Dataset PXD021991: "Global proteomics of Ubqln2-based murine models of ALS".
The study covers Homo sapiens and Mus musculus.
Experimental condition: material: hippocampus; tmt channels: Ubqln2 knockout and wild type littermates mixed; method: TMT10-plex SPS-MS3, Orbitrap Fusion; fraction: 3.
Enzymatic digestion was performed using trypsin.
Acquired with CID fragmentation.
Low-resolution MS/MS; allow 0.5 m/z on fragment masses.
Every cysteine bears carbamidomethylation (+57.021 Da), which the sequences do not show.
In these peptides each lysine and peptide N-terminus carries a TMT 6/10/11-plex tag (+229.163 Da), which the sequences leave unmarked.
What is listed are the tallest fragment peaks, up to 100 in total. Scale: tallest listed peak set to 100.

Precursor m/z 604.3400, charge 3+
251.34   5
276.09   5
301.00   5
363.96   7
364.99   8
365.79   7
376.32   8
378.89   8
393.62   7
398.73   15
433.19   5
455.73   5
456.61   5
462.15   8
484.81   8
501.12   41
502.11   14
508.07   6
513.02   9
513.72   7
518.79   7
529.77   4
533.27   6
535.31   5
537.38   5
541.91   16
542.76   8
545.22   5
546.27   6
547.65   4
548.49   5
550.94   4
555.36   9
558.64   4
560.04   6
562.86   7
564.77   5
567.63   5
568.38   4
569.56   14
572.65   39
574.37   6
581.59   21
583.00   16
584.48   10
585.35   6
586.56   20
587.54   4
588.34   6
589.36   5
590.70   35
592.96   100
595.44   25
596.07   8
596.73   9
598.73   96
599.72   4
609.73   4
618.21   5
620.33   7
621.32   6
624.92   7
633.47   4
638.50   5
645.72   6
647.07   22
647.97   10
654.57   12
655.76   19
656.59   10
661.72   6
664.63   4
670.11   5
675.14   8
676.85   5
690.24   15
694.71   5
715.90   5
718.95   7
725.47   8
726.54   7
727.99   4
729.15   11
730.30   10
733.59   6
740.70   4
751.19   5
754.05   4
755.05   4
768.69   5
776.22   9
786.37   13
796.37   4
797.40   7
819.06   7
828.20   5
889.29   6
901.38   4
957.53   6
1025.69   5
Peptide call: ILVVAANDGPMPQTR 0.99
Modified residues: only the fixed ones
Calculated mass: 1809.9974 Da
Precursor mass error: +0.4 ppm
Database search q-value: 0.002
Observed mass: 1809.998 Da
Interpreted peaks: 276.09 y2, 501.12 y4, 502.11 y4 M+1, 541.91 b9^2, 555.36 b3, 581.59 b10-H2O^2, 590.70 b10^2, 598.73 precursor-H2O^3, 647.07 b11-H2O^2, 654.57 b4, 655.76 b11^2, 725.47 b5, 729.15 y6, 786.37 y7, 901.38 y8, 1025.69 b8